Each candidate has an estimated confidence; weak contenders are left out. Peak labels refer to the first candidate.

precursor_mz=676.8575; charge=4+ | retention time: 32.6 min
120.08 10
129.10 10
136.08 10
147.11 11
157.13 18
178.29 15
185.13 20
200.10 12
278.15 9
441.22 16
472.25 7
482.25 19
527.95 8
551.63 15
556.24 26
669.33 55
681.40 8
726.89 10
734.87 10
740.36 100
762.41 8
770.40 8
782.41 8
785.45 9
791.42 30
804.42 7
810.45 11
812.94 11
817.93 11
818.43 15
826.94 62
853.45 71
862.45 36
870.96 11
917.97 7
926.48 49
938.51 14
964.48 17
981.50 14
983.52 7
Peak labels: 147.11 y1 +K | 278.15 y2 +M | 441.22 y3 +Y | 556.24 y4 +D | 669.33 y5 +L | 740.36 y6 +A | 853.45 y7 +L | 981.50 y8 +Q | 185.13 b2 +LA | 681.40 b6 | 810.45 b7 +E | 938.51 b8 +Q | 726.89 b13^2+ | 791.42 b14^2+ +E | 527.95 b14^3+ | 826.94 b15^2+ +A | 551.63 b15^3+ | 862.45 b16^2+ +A | 926.48 b17^2+ +Q | 129.10 y1-H2O | 964.48 y8-NH3 | 482.25 y8-H2O^2+ | 782.41 b14-H2O^2+ | 817.93 b15-H2O^2+ | 917.97 b17-NH3^2+ | 157.13 a2 | 200.10 internal-AQ | 120.08 immonium F | 136.08 immonium Y | 818.43 b15-H2O^2+ M+1
Top candidate: LALFHVEQGKTVEEAAQLALDYMK
ID confidence: very strong
Elemental formula: C122H194N30O37S; Backbone bonds with an ion: 15 of 23; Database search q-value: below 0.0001; Neutral mass: 2703.401 Da; Order taken from the database: L1-A2, L3-V6, G9-E13

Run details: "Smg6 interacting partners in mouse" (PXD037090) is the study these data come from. The material is from Mus musculus. The sample: material: chromatoid body from testis; genotype: Smg6 germ-cell conditional knockout (Ngn3-Cre); extract: DDX4 immunoprecipitation (chromatoid body isolation). The peptides come from proteins digested with trypsin. MS/MS on LTQ Orbitrap Elite, fragmentation by HCD.